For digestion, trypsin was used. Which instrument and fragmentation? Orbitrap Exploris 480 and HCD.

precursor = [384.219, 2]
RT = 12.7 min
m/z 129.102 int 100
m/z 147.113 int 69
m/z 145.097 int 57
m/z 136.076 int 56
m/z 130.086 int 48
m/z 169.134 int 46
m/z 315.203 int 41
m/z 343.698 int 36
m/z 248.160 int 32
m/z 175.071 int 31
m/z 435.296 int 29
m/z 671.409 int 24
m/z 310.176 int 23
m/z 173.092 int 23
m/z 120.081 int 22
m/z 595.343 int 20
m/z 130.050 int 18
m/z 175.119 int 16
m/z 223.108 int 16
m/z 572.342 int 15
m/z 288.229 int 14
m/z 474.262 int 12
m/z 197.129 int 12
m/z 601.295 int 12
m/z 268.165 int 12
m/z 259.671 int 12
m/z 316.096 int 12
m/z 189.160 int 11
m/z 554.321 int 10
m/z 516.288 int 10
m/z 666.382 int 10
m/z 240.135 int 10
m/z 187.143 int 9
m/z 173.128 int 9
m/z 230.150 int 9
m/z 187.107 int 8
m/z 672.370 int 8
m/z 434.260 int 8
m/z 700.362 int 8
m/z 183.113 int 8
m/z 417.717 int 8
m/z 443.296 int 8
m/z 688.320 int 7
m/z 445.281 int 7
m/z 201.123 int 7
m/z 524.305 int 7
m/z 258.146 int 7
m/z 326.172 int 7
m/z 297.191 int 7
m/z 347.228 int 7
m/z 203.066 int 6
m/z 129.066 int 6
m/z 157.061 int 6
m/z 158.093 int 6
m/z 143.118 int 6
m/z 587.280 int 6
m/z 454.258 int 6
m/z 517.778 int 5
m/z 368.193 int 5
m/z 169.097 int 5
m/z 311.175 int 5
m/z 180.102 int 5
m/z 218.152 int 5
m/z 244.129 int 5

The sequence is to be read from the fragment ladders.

For the precursor at m/z 384.219 in charge state 2+, the neutral mass is 766.423 Da.

The y ions, taken from the C-terminus, build up from water plus a proton (19.018):
y1 147.113: +128.095 = K
y2 310.176: +163.063 = Y
y4 524.305: +214.129 = possibly L/I + T
y5 595.343: +71.038 = A
y6 666.382: +71.039 = A
From the final y ion to the full peptide (MH+): 101.05 = T

b series, N-terminal end first, starting from the mass of a proton (1.007):
b2 173.092: +172.085 = possibly A + T
b3 244.129: +71.037 = A

What the steps support is TAA{214.129}YK; they leave the rest open.

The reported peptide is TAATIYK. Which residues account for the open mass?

The gap of 214.129 is TI, calculated 214.132.
Calculated mass 766.423 Da; observed 766.423 Da.

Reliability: strong
Runners-up: TASFITK	very weak
Peak assignments (first sequence): {"y1": 147.113, "y2": 310.176, "y4": 524.305, "y5": 595.343, "y6": 666.382, "b2": 173.092, "b3": 244.129, "y1-H2O": 129.102, "y1-NH3": 130.086, "a2": 145.097, "immonium Y": 136.076}